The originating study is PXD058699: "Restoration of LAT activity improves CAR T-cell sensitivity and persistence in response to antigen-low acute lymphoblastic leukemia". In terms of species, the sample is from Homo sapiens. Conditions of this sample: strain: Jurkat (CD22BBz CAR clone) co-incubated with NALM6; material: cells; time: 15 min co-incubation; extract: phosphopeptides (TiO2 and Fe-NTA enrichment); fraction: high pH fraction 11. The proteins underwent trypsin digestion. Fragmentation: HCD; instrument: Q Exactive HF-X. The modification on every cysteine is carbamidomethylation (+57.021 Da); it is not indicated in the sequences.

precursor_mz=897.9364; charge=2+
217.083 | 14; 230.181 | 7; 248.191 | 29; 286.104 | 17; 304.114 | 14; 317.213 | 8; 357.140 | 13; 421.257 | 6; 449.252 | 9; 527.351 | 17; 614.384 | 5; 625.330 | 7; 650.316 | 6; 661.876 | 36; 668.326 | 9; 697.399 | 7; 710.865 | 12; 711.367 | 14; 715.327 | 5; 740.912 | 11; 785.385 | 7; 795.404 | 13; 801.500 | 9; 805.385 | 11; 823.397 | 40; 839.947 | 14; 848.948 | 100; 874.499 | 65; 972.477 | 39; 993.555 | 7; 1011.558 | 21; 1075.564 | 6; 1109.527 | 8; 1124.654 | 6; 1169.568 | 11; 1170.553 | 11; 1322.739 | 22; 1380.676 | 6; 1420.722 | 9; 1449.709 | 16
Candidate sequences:
1. SESAPTLHPYSPLS[+79.9663]PK[+4.0251] (confident)
Chemical formula: C77H116[2H]4N19O28P
Monoisotopic mass: 1793.8539 Da
Explained intensity: 89%
Cleavages seen: 8 of 15
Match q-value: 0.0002
Species: Homo sapiens
Residues whose order the peaks leave open: S1-E2, P5-L7, P9-S11, P12-L13, P15-K16
Peak annotations: 248.191 [y2] | 625.330 [y5] | 972.477 [y8] | 1109.527 [y9] | 1420.722 [y12] | 710.865 [y12²⁺] | 217.083 [b2] | 304.114 [b3] | 823.397 [b8] | 1170.553 [b11] | 1380.676 [b13] | 230.181 [y2-H2O] | 317.213 [y3-H3PO4] | 527.351 [y5-H3PO4] | 614.384 [y6-H3PO4] | 874.499 [y8-H3PO4] | 1011.558 [y9-H3PO4] | 1124.654 [y10-H3PO4] | 1322.739 [y12-H3PO4] | 661.876 [y12-H3PO4²⁺] | 697.399 [y13-H3PO4²⁺] | 740.912 [y14-H3PO4²⁺] | 286.104 [b3-H2O] | 357.140 [b4-H2O] | 668.326 [b7-H2O] | 805.385 [b8-H2O] | 1449.709 [b14-H3PO4] | 795.404 [a8] | 848.948 [precursor-H3PO4²⁺] | 449.252 [internal-PTLH] | 711.367 [y12²⁺ iso1]